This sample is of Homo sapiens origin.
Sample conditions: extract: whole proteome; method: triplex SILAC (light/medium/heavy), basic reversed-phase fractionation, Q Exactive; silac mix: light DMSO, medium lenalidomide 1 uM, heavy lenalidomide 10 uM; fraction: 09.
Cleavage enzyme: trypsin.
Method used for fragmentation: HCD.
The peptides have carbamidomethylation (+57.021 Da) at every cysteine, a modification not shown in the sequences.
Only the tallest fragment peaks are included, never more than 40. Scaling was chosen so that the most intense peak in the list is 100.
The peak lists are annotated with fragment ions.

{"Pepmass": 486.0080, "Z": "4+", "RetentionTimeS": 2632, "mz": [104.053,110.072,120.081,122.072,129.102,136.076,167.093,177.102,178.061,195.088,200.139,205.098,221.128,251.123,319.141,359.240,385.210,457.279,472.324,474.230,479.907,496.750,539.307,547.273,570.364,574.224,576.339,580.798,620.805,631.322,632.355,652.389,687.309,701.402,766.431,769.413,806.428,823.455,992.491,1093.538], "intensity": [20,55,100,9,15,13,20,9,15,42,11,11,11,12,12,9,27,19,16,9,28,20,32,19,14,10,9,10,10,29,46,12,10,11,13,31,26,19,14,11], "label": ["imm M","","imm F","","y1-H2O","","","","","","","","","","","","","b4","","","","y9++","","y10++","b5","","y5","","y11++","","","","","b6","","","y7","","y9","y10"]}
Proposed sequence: TKNILMFTGETEATKEK
Match probability: 90%
Next best: n/a
Modified residues: none
Molecular formula: C84H141N21O29S
Monoisotopic mass: 1939.9925 Da
Precursor error: +5.4 ppm
Bond coverage: 7 of 16
Protein match: RNA polymerase-associated protein CTR9 homolog (CTR9, Q6PD62)
Species: Homo sapiens
Measured neutral mass: 1940.003 Da
Order taken from the database: T1-I4, G9-E10, T11-E12, A13-K17
Looks chimeric with: GHTDYIHCLALR/3 at m/z 485.91, with b2 195.088, y3 359.240, y4 472.324, b5 574.224, y5 632.355, b6 687.309, y6 769.413